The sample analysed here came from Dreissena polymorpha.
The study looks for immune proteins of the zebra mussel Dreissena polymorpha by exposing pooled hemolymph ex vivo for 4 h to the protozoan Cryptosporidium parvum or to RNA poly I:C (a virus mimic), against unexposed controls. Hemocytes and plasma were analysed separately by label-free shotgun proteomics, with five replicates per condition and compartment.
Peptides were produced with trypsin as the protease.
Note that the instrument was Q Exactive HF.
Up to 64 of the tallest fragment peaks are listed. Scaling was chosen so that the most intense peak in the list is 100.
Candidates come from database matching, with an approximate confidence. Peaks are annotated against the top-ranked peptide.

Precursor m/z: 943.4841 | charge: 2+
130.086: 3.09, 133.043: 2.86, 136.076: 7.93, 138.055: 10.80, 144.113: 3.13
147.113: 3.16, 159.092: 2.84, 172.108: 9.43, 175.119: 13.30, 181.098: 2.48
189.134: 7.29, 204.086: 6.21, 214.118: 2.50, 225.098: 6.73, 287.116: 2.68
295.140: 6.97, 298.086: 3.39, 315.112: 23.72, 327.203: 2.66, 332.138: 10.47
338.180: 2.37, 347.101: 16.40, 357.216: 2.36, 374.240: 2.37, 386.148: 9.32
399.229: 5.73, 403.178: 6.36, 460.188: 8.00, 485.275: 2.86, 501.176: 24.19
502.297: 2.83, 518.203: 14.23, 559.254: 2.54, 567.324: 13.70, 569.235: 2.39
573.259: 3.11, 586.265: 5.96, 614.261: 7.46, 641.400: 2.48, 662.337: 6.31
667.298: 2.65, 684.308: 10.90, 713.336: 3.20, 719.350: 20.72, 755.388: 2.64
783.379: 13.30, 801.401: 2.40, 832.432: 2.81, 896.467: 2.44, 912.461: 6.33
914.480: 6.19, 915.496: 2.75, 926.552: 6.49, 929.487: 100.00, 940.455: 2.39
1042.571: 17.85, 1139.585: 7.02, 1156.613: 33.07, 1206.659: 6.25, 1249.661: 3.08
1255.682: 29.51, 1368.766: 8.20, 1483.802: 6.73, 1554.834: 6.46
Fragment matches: y1 +K = 147.11, y3 +QV = 374.24, y4 +Q = 502.30, y6 +GC[Carbamidomethyl] = 719.35, y7 +L = 832.43, y8 +P = 929.49, y9 +L = 1042.57, y10 +N = 1156.61, y11 +V = 1255.68, y12 +I = 1368.77, y13 +D = 1483.80, y14 +A = 1554.83, b2 +K[Carbamyl]C[Carbamidomethyl] = 332.14, b3 +A = 403.18, b4 +D = 518.20, y1-NH3 = 130.09, y3-NH3 = 357.22, y4-NH3 = 485.28, y8-NH3 = 912.46, y10-NH3 = 1139.59, b2-NH3 = 315.11, b3-NH3 = 386.15, b4-NH3 = 501.18, b5-NH3 = 614.26, b8-NH3 = 940.46, a1 = 144.11, internal VN = 214.12, internal IVN = 327.20, internal C[Carbamidomethyl]AD = 347.10, internal C[Carbamidomethyl]ADI = 460.19, imm C(cam) = 133.04
Likeliest peptide: K[Carbamyl]C[Carbamidomethyl]ADIVNLPLGC[Carbamidomethyl]QQVK, leaning; alternatively [Carbamyl]-KC[Carbamidomethyl]ADIVNLPLGC[Carbamidomethyl]QQVK, doubtful
Too few site-determining ions to place the modification firmly.
Measured neutral mass: 1884.954 Da